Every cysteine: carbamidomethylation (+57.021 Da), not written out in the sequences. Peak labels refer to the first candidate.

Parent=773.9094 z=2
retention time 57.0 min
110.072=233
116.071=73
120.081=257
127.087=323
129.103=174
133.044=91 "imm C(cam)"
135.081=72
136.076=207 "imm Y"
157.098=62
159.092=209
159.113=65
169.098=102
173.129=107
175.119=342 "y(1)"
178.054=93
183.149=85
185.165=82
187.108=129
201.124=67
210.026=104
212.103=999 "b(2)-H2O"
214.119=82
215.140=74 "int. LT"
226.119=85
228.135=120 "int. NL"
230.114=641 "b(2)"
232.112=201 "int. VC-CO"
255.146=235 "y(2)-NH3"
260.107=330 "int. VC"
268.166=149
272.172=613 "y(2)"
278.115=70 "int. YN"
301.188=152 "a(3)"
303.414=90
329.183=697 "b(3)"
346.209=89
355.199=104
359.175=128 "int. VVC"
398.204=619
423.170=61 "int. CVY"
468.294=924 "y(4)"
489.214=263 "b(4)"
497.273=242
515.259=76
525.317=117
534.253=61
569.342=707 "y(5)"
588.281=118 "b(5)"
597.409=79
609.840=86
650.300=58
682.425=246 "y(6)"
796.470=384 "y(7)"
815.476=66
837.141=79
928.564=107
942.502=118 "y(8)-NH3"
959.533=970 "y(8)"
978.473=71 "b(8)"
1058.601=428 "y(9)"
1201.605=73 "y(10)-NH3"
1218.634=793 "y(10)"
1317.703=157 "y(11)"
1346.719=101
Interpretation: (+43.01)-SVVCVYNLTPVPR - probable, 90%
Modifications: carbamylation on the N-terminus
Formula: C68H111N19O20S
Calculated monoisotopic mass: 1545.7973 Da
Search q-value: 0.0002
Neutral mass: 1545.804 Da
Residues the ladder does not order: S1-V2, P10-V11

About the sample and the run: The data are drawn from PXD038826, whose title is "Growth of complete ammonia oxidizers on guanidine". Sample species: Candidatus Nitrospira inopinata. Digest: trypsin. Spectra were recorded on Q Exactive HF using HCD fragmentation.